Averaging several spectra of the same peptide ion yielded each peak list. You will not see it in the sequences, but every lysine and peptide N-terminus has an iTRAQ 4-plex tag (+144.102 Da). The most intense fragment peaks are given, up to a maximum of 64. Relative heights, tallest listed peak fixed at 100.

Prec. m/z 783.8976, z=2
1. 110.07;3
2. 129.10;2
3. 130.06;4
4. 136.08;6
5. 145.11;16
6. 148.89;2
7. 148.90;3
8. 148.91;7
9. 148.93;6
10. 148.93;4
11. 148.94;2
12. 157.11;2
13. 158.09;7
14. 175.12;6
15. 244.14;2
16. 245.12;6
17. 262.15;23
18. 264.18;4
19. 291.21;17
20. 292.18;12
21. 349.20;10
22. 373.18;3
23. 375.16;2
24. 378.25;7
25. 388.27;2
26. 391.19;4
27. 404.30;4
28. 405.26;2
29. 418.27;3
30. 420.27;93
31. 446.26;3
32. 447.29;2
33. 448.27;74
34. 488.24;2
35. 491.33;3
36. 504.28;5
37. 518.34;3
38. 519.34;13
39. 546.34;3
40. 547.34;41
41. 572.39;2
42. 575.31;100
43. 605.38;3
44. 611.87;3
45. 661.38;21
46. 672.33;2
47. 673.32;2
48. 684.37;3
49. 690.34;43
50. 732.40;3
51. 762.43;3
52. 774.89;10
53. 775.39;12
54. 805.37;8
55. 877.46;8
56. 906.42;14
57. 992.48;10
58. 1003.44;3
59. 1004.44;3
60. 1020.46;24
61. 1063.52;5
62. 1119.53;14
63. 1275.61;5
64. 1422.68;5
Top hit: FGVVNTDDALESR - 0.99
Calculated mass: 1565.7807 Da
Explained intensity: 84%
Peak assignments:
1. 110.07;3 = ?
2. 129.10;2 = ?
3. 130.06;4 = ?
4. 136.08;6 = ?
5. 145.11;16 = whole tag
6. 148.89;2 = ?
7. 148.90;3 = ?
8. 148.91;7 = ?
9. 148.93;6 = ?
10. 148.93;4 = ?
11. 148.94;2 = ?
12. 157.11;2 = y1-18
13. 158.09;7 = y1-17
14. 175.12;6 = y1
15. 244.14;2 = y2-18
16. 245.12;6 = y2-17
17. 262.15;23 = y2
18. 264.18;4 = a1
19. 291.21;17 = ?
20. 292.18;12 = b1
21. 349.20;10 = b2
22. 373.18;3 = y3-18
23. 375.16;2 = ?
24. 378.25;7 = ?
25. 388.27;2 = ?
26. 391.19;4 = y3
27. 404.30;4 = ?
28. 405.26;2 = ?
29. 418.27;3 = ?
30. 420.27;93 = a3
31. 446.26;3 = ?
32. 447.29;2 = ?
33. 448.27;74 = b3
34. 488.24;2 = ?
35. 491.33;3 = ?
36. 504.28;5 = y4
37. 518.34;3 = ?
38. 519.34;13 = a4
39. 546.34;3 = ?
40. 547.34;41 = b4
41. 572.39;2 = ?
42. 575.31;100 = y5
43. 605.38;3 = ?
44. 611.87;3 = ?
45. 661.38;21 = b5
46. 672.33;2 = y6-18
47. 673.32;2 = y6-17
48. 684.37;3 = ?
49. 690.34;43 = y6
50. 732.40;3 = ?
51. 762.43;3 = b6
52. 774.89;10 = p-18(2+)
53. 775.39;12 = p-17(2+)
54. 805.37;8 = y7
55. 877.46;8 = b7
56. 906.42;14 = y8
57. 992.48;10 = b8
58. 1003.44;3 = y9-17
59. 1004.44;3 = y9-17 iso1
60. 1020.46;24 = y9
61. 1063.52;5 = b9
62. 1119.53;14 = y10
63. 1275.61;5 = y12
64. 1422.68;5 = ?

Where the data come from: In terms of species, the sample is from Plasmodium falciparum. The fragments were produced by HCD.